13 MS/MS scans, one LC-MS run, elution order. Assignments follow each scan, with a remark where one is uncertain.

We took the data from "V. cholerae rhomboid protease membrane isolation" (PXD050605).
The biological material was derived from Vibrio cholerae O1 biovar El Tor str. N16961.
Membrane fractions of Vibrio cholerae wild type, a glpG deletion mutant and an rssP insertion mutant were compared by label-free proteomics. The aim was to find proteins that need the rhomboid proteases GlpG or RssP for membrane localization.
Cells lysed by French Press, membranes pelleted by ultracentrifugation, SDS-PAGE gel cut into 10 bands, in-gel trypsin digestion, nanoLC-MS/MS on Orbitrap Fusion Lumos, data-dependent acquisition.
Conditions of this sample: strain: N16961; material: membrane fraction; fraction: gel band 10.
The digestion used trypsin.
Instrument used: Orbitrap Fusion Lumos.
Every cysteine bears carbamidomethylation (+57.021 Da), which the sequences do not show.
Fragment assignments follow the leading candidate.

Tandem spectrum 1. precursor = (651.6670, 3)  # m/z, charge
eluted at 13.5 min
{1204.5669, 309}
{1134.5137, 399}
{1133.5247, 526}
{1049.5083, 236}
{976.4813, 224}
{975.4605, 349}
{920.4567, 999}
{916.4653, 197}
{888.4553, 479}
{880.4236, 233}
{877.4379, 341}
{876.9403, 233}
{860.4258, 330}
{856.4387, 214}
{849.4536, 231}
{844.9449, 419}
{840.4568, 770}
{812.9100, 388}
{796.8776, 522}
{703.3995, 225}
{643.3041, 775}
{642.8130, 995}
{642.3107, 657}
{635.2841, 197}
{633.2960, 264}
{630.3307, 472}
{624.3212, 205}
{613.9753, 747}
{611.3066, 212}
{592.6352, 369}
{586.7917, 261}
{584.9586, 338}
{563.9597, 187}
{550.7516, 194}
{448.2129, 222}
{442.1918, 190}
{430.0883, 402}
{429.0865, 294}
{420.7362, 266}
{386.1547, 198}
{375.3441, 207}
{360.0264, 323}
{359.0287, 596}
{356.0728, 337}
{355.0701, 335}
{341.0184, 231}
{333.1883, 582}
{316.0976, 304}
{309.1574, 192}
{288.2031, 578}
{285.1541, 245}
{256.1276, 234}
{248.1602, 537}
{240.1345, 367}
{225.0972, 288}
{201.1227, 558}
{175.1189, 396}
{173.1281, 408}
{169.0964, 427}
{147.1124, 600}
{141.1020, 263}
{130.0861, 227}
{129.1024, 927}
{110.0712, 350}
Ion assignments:
| m/z | ion |
|---|---|
| 147.1124 | y1 |
| 248.1602 | y2 |
| 703.3995 | y6 |
| 840.4568 | y7 |
| 420.7362 | y7++ |
| 812.9100 | y14++ |
| 876.9403 | y16++ |
| 584.9586 | y16+++ |
| 920.4567 | y17++ |
| 613.9753 | y17+++ |
| 201.1227 | b2 |
| 796.8776 | b15++ |
| 129.1024 | y1-H2O |
| 130.0861 | y1-NH3 |
| 844.9449 | y16-CH4SO++ |
| 888.4553 | y17-CH4SO++ |
| 240.1345 | b3-H2O |
| 173.1281 | a2 |
| 630.3307 | precursor-CH4SO+++ |
| 110.0712 | imm(H) |
| 877.4379 | y16++ isotope |
Best hit: ISGAGM[Oxidation]KESHVHDVQITK
Match confidence: strong
Theoretical neutral mass: 1951.9786 Da; Precursor error: +0.3 ppm; Explained intensity: 41%; Cleavages seen: 8 of 17; Protein's organism: Vibrio cholerae; Stretches of unproven order: G3-A4, G5-V11, D13-Q15

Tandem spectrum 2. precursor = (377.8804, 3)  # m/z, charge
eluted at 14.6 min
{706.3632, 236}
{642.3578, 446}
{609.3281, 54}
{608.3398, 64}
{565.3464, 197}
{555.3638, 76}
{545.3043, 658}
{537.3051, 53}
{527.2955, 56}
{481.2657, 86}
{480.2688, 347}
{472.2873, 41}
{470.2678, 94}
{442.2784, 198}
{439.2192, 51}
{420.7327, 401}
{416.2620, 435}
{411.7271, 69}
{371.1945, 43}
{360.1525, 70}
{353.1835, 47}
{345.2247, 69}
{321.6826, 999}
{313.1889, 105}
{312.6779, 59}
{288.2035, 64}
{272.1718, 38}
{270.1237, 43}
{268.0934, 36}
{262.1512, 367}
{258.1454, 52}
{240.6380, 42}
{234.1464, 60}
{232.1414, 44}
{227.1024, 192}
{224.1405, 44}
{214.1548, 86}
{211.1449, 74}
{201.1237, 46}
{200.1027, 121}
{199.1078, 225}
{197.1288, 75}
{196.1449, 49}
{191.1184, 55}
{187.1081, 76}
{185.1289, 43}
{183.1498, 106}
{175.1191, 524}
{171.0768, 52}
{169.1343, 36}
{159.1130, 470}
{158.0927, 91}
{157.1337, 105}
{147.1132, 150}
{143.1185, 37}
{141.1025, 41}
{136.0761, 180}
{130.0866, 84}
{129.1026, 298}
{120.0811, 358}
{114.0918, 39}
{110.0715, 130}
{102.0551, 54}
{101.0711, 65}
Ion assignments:
| m/z | ion |
|---|---|
| 175.1191 | y1 |
| 480.2688 | y4 |
| 240.6380 | y4++ |
| 706.3632 | y6 |
| 185.1289 | b2 |
| 313.1889 | b3 |
| 158.0927 | y1-NH3 |
| 157.1337 | a2 |
| 101.0711 | imm(Q) |
| 102.0551 | imm(E) |
| 110.0715 | imm(H) |
Best hit: LAQLPEPAHR
Match confidence: very strong
Theoretical neutral mass: 1130.6196 Da; Precursor error: -0.2 ppm; Explained intensity: 18%; Cleavages seen: 5 of 9; Protein's organism: Vibrio cholerae; Stretches of unproven order: L1-A2, P5-E6, P7-H9

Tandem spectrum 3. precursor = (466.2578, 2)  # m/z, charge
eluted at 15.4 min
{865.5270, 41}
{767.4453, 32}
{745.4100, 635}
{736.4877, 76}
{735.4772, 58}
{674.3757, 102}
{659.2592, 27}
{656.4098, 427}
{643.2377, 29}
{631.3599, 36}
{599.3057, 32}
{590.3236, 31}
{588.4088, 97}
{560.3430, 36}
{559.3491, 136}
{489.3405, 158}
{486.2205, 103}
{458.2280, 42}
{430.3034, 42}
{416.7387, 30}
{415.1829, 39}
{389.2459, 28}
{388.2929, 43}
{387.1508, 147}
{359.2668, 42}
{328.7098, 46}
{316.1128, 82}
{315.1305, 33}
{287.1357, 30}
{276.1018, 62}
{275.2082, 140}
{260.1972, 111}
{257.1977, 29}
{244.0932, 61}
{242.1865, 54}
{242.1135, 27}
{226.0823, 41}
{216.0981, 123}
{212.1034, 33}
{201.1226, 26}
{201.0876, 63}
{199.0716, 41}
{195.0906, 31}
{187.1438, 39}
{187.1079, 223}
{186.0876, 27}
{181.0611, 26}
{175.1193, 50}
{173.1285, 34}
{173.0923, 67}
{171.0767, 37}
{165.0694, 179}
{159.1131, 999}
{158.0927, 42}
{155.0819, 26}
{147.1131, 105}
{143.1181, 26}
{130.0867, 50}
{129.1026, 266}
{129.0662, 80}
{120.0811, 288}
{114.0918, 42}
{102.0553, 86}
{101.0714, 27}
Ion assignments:
| m/z | ion |
|---|---|
| 147.1131 | y1 |
| 260.1972 | y2 |
| 359.2668 | y3 |
| 430.3034 | y4 |
| 559.3491 | y5 |
| 674.3757 | y6 |
| 745.4100 | y7 |
| 187.1079 | b2 |
| 129.1026 | y1-H2O |
| 130.0867 | y1-NH3 |
| 242.1865 | y2-H2O |
| 159.1131 | a2 |
| 316.1128 | int(ADE) |
| 387.1508 | int(ADEA) |
| 415.1829 | int(VADE) |
| 102.0553 | imm(E) |
Best hit: SVADEAVLK
Match confidence: very strong
Theoretical neutral mass: 930.5022 Da; Precursor error: -1.2 ppm; Explained intensity: 50%; Cleavages seen: 7 of 8; Protein's organism: Vibrio cholerae; Stretches of unproven order: S1-V2
Likely also present: TNAENEFVTIKK (3+), giving b2 216.0981, y2 275.2082, b3 287.1357, y3 388.2929, y4 489.3405, y5 588.4088, y6 735.4772

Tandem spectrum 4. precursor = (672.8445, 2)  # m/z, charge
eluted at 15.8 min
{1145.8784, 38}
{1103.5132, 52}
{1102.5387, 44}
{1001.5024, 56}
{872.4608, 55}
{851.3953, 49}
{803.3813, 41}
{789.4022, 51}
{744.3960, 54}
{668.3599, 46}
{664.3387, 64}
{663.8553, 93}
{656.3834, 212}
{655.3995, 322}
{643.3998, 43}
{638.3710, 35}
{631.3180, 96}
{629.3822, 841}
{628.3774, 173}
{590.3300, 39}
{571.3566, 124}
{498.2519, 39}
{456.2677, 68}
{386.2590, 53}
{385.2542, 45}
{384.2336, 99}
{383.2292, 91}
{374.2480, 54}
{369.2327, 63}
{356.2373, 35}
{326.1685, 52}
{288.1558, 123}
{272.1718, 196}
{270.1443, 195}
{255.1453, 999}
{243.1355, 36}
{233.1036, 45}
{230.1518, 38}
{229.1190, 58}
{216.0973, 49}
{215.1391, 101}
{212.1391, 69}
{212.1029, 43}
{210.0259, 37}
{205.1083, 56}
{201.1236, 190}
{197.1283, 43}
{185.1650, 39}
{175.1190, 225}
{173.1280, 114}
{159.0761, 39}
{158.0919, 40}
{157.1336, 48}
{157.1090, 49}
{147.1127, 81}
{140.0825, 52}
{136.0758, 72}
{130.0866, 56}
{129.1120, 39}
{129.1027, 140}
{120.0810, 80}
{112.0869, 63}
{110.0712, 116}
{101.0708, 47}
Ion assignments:
| m/z | ion |
|---|---|
| 175.1190 | y1 |
| 631.3180 | y5 |
| 744.3960 | y6 |
| 872.4608 | y7 |
| 1001.5024 | y8 |
| 1102.5387 | y9 |
| 243.1355 | b2 |
| 157.1090 | y1-H2O |
| 158.0919 | y1-NH3 |
| 326.1685 | b3-H2O |
| 215.1391 | a2 |
| 664.3387 | precursor-NH3++ |
| 101.0708 | imm(Q) |
| 112.0869 | imm(R-NH3) |
| 129.1120 | imm(R) |
Best hit: ELTEQLAEQQR
Match confidence: strong
Theoretical neutral mass: 1343.6681 Da; Precursor error: +4.7 ppm; Explained intensity: 15%; Cleavages seen: 6 of 10; Protein's organism: Vibrio cholerae; Stretches of unproven order: E1-L2, A7-Q10

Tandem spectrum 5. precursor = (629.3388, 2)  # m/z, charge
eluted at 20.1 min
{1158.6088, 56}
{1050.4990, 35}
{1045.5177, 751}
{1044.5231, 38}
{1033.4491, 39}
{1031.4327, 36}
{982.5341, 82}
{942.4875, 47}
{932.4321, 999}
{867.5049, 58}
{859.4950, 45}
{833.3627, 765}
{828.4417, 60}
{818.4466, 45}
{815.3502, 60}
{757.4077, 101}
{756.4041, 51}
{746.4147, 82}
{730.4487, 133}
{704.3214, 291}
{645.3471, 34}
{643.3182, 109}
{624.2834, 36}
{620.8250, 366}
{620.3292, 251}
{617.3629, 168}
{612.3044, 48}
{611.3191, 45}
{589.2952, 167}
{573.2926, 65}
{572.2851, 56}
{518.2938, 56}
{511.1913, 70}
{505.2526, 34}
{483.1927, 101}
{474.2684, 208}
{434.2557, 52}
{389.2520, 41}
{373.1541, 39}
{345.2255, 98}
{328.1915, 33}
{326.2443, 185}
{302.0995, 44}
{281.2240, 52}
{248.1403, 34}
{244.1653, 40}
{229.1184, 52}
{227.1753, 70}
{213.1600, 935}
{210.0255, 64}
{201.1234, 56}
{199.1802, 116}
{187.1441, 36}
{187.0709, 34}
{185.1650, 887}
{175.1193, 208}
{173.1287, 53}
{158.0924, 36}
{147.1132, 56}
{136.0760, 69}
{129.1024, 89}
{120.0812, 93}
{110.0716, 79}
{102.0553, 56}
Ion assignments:
| m/z | ion |
|---|---|
| 175.1193 | y1 |
| 345.2255 | y3 |
| 474.2684 | y4 |
| 589.2952 | y5 |
| 704.3214 | y6 |
| 833.3627 | y7 |
| 932.4321 | y8 |
| 1045.5177 | y9 |
| 1158.6088 | y10 |
| 213.1600 | b2 |
| 326.2443 | b3 |
| 158.0924 | y1-NH3 |
| 815.3502 | y7-H2O |
| 185.1650 | a2 |
| 620.3292 | precursor-H2O++ |
| 620.8250 | precursor-NH3++ |
| 187.0709 | int(EG) |
| 199.1802 | int(LI-CO) |
| 201.1234 | int(VE-CO) |
| 227.1753 | int(LI) |
| 229.1184 | int(VE) |
| 302.0995 | int(DEG) |
| 102.0553 | imm(E) |
Best hit: VLIVEDDEGLR
Match confidence: very strong
Theoretical neutral mass: 1256.6612 Da; Precursor error: +1.4 ppm; Explained intensity: 73%; Cleavages seen: 9 of 10; Protein's organism: Vibrio cholerae; Stretches of unproven order: G9-L10

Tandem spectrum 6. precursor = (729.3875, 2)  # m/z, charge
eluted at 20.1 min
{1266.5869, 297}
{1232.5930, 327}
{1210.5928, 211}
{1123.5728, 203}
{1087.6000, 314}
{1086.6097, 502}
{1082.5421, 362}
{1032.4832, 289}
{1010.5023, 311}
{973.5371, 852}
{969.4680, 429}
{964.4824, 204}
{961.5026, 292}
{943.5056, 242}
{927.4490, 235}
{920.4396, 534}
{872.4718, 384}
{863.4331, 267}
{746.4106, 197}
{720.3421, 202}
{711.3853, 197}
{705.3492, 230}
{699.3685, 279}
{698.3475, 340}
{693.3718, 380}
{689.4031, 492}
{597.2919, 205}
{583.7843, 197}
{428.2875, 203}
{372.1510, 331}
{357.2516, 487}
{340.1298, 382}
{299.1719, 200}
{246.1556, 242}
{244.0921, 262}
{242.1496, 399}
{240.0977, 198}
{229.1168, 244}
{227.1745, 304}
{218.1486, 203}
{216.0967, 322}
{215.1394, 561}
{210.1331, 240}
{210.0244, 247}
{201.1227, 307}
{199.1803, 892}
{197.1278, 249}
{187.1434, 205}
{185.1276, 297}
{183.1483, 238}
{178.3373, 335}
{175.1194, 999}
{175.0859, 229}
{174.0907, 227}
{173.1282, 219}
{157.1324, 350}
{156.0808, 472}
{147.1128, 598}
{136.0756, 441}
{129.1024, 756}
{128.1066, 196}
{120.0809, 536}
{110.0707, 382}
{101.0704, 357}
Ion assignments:
| m/z | ion |
|---|---|
| 175.1194 | y1 |
| 872.4718 | y7 |
| 973.5371 | y8 |
| 1086.6097 | y9 |
| 244.0921 | b2 |
| 372.1510 | b3 |
| 216.0967 | a2 |
| 101.0704 | imm(Q) |
Best hit: NEQLTDQVLIER
Match confidence: strong
Theoretical neutral mass: 1456.7522 Da; Precursor error: +5.7 ppm; Explained intensity: 18%; Cleavages seen: 5 of 11; Protein's organism: Vibrio cholerae; Stretches of unproven order: N1-E2, D6-E11

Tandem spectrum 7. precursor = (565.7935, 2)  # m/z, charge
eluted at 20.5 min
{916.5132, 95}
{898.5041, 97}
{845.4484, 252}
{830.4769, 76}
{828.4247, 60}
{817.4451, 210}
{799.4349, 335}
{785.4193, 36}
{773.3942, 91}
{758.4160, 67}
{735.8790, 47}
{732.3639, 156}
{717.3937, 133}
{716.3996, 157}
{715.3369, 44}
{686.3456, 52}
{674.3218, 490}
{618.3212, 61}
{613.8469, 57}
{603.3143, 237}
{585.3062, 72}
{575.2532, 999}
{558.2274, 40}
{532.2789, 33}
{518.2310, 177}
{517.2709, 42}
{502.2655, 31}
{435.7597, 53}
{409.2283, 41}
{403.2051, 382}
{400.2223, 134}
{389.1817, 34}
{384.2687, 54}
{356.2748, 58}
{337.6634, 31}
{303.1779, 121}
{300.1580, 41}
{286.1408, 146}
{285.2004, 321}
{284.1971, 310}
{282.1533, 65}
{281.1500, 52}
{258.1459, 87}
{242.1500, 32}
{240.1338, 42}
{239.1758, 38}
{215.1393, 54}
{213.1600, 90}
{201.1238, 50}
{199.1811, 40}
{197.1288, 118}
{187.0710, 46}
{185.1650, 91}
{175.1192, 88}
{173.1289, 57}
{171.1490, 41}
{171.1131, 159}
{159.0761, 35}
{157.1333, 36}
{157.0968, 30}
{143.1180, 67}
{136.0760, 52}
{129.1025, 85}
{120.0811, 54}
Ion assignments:
| m/z | ion |
|---|---|
| 175.1192 | y1 |
| 303.1779 | y2 |
| 517.2709 | y4 |
| 618.3212 | y5 |
| 732.3639 | y6 |
| 845.4484 | y7 |
| 187.0710 | b2 |
| 286.1408 | b3 |
| 715.3369 | y6-NH3 |
| 159.0761 | a2 |
| 258.1459 | a3 |
Best hit: [Acetyl]-SGVLNTVDQR
Match confidence: very strong
Theoretical neutral mass: 1129.5728 Da; Precursor error: -0.3 ppm; Explained intensity: 15%; Cleavages seen: 7 of 9; Protein's organism: Vibrio cholerae; Stretches of unproven order: S1-G2, V7-D8

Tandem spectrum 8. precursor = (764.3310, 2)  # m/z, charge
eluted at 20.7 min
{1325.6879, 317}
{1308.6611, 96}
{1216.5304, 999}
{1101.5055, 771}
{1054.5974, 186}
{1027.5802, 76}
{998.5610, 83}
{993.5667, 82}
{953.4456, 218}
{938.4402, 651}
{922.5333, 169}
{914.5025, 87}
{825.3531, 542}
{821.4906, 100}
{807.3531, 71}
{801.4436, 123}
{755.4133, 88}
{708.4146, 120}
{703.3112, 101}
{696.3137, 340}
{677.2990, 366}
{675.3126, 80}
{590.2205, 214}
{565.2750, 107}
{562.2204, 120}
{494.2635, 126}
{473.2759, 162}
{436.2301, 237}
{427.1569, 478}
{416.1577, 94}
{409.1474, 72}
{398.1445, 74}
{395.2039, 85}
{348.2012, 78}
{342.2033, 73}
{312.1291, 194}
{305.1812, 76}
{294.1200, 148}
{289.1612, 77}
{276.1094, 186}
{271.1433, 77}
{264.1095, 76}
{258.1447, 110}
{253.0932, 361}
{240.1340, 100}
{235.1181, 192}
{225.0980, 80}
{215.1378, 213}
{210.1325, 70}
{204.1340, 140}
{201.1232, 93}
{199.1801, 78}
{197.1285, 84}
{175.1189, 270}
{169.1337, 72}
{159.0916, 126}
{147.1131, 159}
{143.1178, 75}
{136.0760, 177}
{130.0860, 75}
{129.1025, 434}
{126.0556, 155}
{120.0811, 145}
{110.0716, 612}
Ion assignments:
| m/z | ion |
|---|---|
| 175.1189 | y1 |
| 289.1612 | y3 |
| 436.2301 | y4 |
| 565.2750 | y5 |
| 696.3137 | y6 |
| 825.3531 | y7 |
| 938.4402 | y8 |
| 1101.5055 | y9 |
| 1216.5304 | y10 |
| 677.2990 | y11++ |
| 312.1291 | b3 |
| 427.1569 | b4 |
| 590.2205 | b5 |
| 703.3112 | b6 |
| 807.3531 | y7-H2O |
| 294.1200 | b3-H2O |
| 409.1474 | b4-H2O |
| 675.3126 | a6 |
| 225.0980 | int(SH) |
| 253.0932 | int(HD) |
| 416.1577 | int(HDY) |
| 110.0716 | imm(H) |
| 120.0811 | imm(F) |
| 136.0760 | imm(Y) |
Best hit: SSHDYLEMEFGGR
Match confidence: very strong
Theoretical neutral mass: 1526.6460 Da; Precursor error: +1.0 ppm; Explained intensity: 59%; Cleavages seen: 10 of 12; Protein's organism: Vibrio cholerae; Stretches of unproven order: none

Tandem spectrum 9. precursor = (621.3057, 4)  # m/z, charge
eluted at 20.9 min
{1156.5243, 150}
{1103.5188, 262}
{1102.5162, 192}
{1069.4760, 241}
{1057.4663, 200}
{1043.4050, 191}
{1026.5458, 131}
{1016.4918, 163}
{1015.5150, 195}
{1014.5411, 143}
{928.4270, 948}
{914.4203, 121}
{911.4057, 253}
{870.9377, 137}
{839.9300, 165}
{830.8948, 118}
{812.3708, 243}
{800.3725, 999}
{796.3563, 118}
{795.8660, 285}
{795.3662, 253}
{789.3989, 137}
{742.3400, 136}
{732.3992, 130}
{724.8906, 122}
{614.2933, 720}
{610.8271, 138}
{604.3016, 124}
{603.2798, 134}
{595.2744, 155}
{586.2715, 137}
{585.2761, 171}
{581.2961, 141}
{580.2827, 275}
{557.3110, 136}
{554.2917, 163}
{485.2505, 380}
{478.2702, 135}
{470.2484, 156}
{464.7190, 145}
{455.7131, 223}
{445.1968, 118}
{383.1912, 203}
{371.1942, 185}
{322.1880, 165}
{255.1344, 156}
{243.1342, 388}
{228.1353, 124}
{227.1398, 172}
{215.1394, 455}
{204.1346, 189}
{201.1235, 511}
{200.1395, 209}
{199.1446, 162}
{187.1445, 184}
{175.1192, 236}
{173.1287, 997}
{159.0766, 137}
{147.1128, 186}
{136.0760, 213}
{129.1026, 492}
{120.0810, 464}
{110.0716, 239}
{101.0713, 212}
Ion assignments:
| m/z | ion |
|---|---|
| 147.1128 | y1 |
| 204.1346 | y2 |
| 595.2744 | y5 |
| 742.3400 | y6 |
| 1156.5243 | y10 |
| 795.3662 | y14++ |
| 580.2827 | b5 |
| 870.9377 | b16++ |
| 129.1026 | y1-H2O |
| 101.0713 | imm(Q) |
| 110.0716 | imm(H) |
| 120.0810 | imm(F) |
| 795.8660 | y14++ isotope |
Best hit: GKEQHISIPAHQIDADFFEDGK
Match confidence: strong
Theoretical neutral mass: 2481.1925 Da; Precursor error: +0.5 ppm; Explained intensity: 20%; Cleavages seen: 7 of 21; Protein's organism: Vibrio cholerae; Stretches of unproven order: G1-H5, I6-I8, P9-Q12, I13-D16, F18-D20

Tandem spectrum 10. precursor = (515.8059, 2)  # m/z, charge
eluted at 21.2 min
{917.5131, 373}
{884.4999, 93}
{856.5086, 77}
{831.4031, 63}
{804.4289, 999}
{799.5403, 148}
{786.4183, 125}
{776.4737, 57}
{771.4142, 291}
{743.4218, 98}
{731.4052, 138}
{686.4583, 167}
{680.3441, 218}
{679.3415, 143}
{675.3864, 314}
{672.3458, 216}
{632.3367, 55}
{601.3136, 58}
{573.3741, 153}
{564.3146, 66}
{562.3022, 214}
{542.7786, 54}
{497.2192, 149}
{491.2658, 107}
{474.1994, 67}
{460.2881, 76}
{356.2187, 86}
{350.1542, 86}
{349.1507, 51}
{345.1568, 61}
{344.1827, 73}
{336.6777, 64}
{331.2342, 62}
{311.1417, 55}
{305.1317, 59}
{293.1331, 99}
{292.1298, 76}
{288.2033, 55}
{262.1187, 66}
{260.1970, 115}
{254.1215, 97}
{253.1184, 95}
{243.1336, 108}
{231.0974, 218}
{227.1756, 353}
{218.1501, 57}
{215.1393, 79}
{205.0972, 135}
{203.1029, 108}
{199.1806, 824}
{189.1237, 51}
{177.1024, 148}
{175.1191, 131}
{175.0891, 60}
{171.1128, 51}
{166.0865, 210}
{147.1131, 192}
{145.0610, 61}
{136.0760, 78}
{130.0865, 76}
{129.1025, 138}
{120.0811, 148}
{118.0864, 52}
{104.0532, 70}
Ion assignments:
| m/z | ion |
|---|---|
| 147.1131 | y1 |
| 218.1501 | y2 |
| 331.2342 | y3 |
| 491.2658 | y4 |
| 562.3022 | y5 |
| 675.3864 | y6 |
| 804.4289 | y7 |
| 917.5131 | y8 |
| 227.1756 | b2 |
| 356.2187 | b3 |
| 884.4999 | b8 |
| 129.1025 | y1-H2O |
| 130.0865 | y1-NH3 |
| 786.4183 | y7-H2O |
| 199.1806 | a2 |
| 215.1393 | int(LE-CO) |
| 243.1336 | int(LE) |
| 345.1568 | int(LAC) |
| 474.1994 | int(ELAC) |
Best hit: ILELACIAK
Match confidence: strong
Theoretical neutral mass: 1029.5893 Da; Precursor error: +7.7 ppm; Explained intensity: 48%; Cleavages seen: 8 of 8; Protein's organism: Vibrio cholerae; Stretches of unproven order: none

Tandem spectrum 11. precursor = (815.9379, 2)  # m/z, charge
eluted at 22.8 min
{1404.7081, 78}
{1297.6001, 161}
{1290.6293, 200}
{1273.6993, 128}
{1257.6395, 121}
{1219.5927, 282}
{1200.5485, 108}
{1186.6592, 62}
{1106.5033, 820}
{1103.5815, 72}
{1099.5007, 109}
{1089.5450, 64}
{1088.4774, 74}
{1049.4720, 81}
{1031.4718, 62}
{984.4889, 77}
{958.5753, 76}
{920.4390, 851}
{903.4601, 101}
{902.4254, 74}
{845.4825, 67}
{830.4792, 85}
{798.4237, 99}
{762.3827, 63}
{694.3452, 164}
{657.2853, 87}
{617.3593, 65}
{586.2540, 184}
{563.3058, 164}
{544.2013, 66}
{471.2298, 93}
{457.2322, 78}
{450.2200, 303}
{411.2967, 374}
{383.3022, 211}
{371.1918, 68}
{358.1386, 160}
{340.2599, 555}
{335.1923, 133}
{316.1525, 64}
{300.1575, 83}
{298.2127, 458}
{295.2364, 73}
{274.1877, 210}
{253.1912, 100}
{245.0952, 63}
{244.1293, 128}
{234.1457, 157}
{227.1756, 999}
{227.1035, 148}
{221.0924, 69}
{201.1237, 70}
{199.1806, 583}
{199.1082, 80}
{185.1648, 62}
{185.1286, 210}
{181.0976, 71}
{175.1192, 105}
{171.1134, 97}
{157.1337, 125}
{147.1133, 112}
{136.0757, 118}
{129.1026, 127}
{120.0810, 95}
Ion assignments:
| m/z | ion |
|---|---|
| 147.1133 | y1 |
| 234.1457 | y2 |
| 335.1923 | y3 |
| 450.2200 | y4 |
| 563.3058 | y5 |
| 694.3452 | y6 |
| 920.4390 | y8 |
| 1049.4720 | y9 |
| 1106.5033 | y10 |
| 1219.5927 | y11 |
| 1290.6293 | y12 |
| 227.1756 | b2 |
| 340.2599 | b3 |
| 411.2967 | b4 |
| 129.1026 | y1-H2O |
| 902.4254 | y8-H2O |
| 1031.4718 | y9-H2O |
| 199.1806 | a2 |
| 383.3022 | a4 |
| 157.1337 | int(LA-CO) |
| 171.1134 | int(IG) |
| 185.1286 | int(LA) |
| 199.1082 | int(EP-CO) |
| 227.1035 | int(EP) |
| 298.2127 | int(LLA) |
| 300.1575 | int(IGE) |
| 371.1918 | int(AIGE) |
| 471.2298 | int(PEMI) |
| 586.2540 | int(PEMID) |
Best hit: LLLAIGEPEMIDTSK selected as M+1
Match confidence: strong
Theoretical neutral mass: 1628.8695 Da; Explained intensity: 71%; Cleavages seen: 12 of 14; Stretches of unproven order: P8-E9

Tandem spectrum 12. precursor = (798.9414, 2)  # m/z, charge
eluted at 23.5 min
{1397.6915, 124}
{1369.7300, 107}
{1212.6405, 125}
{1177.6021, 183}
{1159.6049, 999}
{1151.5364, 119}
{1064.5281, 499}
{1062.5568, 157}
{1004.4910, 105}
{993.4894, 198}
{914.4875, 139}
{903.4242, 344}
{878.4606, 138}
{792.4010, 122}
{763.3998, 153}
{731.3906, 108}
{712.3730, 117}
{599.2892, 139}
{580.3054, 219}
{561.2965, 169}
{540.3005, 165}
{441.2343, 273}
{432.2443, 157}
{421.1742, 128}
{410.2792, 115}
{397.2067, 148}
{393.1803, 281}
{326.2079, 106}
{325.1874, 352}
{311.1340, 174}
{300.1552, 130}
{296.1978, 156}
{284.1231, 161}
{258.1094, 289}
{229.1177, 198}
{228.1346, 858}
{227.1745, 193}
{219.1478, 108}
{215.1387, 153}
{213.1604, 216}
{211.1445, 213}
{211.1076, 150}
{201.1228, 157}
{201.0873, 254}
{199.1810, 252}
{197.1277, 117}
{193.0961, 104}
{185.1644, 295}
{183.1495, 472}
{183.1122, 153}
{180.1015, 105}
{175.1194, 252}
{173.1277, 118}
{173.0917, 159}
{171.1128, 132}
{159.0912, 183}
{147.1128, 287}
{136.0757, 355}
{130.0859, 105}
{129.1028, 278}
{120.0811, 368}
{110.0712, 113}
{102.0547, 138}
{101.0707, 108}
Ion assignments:
| m/z | ion |
|---|---|
| 147.1128 | y1 |
| 763.3998 | y7 |
| 1062.5568 | y10 |
| 1159.6049 | y11 |
| 580.3054 | y11++ |
| 1369.7300 | y13 |
| 228.1346 | b2 |
| 325.1874 | b3 |
| 129.1028 | y1-H2O |
| 130.0859 | y1-NH3 |
| 211.1076 | b2-NH3 |
| 284.1231 | int(PGE) |
| 300.1552 | int(GEI) |
| 397.2067 | int(LPGE) |
| 599.2892 | int(PGEIMA) |
| 102.0547 | imm(E) |
Best hit: INPLPGEIMALAETK
Match confidence: strong
Theoretical neutral mass: 1595.8593 Da; Precursor error: +5.6 ppm; Explained intensity: 32%; Cleavages seen: 6 of 14; Protein's organism: Vibrio cholerae; Stretches of unproven order: I1-N2, G6-I8, M9-T14

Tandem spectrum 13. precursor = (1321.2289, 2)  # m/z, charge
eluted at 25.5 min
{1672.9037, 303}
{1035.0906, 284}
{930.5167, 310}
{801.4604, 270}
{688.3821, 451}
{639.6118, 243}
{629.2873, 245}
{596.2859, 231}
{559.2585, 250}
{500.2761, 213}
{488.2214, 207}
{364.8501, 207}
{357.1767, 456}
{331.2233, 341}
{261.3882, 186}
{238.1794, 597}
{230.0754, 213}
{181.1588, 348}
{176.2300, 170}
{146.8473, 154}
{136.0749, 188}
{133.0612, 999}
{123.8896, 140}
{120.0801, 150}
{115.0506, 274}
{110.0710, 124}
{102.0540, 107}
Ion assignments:
| m/z | ion |
|---|---|
| 688.3821 | y6 |
| 801.4604 | y7 |
| 930.5167 | y8 |
| 1672.9037 | y16 |
| 559.2585 | b5 |
| 500.2761 | y4-H2O |
| 357.1767 | int(LQD) |
| 488.2214 | int(MLQD) |
| 102.0540 | imm(E) |
Best hit: AMLQDIAILTGGVVISEEIGLELEK
Match confidence: weak